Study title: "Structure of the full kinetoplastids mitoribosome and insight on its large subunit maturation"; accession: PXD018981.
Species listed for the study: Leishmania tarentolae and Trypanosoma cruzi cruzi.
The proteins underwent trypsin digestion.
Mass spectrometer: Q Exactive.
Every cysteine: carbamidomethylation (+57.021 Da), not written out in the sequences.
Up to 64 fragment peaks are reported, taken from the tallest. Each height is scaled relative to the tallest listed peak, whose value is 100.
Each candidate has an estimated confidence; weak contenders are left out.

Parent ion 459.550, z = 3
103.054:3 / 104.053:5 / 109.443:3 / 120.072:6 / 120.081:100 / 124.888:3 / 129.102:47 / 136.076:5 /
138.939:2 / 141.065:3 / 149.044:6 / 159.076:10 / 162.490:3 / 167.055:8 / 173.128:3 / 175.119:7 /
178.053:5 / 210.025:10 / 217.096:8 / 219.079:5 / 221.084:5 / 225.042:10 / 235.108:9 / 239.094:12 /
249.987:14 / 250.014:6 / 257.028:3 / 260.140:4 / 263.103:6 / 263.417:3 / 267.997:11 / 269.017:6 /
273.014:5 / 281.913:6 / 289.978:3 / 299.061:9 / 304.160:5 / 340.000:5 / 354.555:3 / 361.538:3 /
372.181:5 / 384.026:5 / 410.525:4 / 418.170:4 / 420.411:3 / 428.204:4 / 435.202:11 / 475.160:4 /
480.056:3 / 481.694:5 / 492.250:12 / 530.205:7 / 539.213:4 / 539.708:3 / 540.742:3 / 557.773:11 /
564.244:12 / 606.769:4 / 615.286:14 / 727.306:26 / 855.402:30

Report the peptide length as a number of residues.
10 residues long.

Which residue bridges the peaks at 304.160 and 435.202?
The observed gap, 131.042, agrees with the residue mass of methionine (M), 131.040.

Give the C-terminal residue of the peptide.
That is arginine (R).

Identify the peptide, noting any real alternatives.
{"FDMKKYEMER": "99%"}

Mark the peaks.
ion	m/z
Imm-M	104.05
Imm-F	120.08
Imm-Y	136.08
y1	175.12
a2	235.11
int(MK)	260.14
b2	263.10
y2	304.16
y8³⁺	372.18
y9³⁺	410.53
y3-NH3	418.17
y6²⁺	428.20
y3	435.20
y7²⁺	492.25
y8²⁺	557.77
y4	564.24
y9-NH3²⁺	606.77
y9²⁺	615.29
y5	727.31
y6	855.40